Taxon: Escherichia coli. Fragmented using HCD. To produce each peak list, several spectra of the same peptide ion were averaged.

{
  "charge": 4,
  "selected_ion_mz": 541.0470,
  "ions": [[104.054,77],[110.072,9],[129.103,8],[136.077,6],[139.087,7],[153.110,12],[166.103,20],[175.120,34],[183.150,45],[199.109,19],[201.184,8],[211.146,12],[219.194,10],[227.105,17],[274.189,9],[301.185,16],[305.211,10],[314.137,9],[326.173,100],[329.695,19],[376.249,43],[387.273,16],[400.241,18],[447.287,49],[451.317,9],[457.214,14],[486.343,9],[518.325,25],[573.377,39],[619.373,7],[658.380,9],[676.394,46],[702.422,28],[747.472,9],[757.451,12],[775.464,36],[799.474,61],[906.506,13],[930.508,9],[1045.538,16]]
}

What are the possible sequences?
(itraq8)-AAATGVMPLDMPESVLVR [0.99]

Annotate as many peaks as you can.
175.12 = y1 +R, 274.19 = y2 +V, 387.27 = y3 +L, 486.34 = y4 +V, 573.38 = y5 +S, 702.42 = y6 +E, 799.47 = y7 +P, 400.24 = y7 2+, 930.51 = y8 +M, 1045.54 = y9 +D, 376.25 = b1 +(itraq8)-A, 447.29 = b2 +A, 518.33 = b3 +A, 619.37 = b4 +T, 676.39 = b5 +G, 775.46 = b6 +V, 906.51 = b7 +M, 658.38 = b5-H2O, 757.45 = b6-H2O, 747.47 = a6, 183.15 = internal PL-CO, 199.11 = internal PE-CO, 211.15 = internal PL, 227.11 = internal PE, 314.14 = internal PES, 326.17 = internal PLD, 457.21 = internal MPLD, 104.05 = imm(M), 305.21 = tag ion

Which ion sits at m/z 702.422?
Identity of m/z 702.422: y6 - the last 6 residues (ESVLVR), charge 1+.

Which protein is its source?
Aconitate hydratase B (acnB, P36683), residues 518 to 535.

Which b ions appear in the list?
b1, b2, b3, b4, b5, b6 and b7.